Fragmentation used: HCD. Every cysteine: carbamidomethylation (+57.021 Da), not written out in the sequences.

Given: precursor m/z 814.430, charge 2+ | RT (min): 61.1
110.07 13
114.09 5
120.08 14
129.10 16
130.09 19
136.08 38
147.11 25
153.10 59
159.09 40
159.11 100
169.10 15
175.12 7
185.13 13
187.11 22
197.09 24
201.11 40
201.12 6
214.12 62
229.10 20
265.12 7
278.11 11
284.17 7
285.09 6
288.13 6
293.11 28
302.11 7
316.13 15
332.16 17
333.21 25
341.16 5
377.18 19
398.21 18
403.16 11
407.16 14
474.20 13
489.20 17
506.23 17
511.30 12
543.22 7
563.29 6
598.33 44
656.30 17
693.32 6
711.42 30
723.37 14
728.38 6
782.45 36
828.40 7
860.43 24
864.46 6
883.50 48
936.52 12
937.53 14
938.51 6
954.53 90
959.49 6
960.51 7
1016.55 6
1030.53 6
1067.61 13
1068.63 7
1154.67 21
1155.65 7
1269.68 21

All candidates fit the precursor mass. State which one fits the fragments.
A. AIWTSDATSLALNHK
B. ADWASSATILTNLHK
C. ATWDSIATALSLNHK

C
Ion matches (b and y): 8 for A, 3 for B and 15 for C.

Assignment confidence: 90%
Fragment matches: y9 = 954.53, y8 = 883.50, y5 = 598.33, immonium W = 159.09, y7 = 782.45, y6 = 711.42, y1 = 147.11, y12 = 1269.68, y11 = 1154.67, y1-NH3 = 130.09, y3 = 398.21, b6-H2O = 656.30, y1-H2O = 129.10, immonium H = 110.07, b4 = 474.20, int(IA) = 185.13, y10 = 1067.61, y4 = 511.30, y9-H2O = 936.52, int(TWD) = 403.16, int(WD) = 302.11, b5-H2O = 543.22, y2 = 284.17, int(TW) = 288.13, y13(2+) = 728.38, int(SI) = 201.12, b10 = 1030.53, b3-H2O = 341.16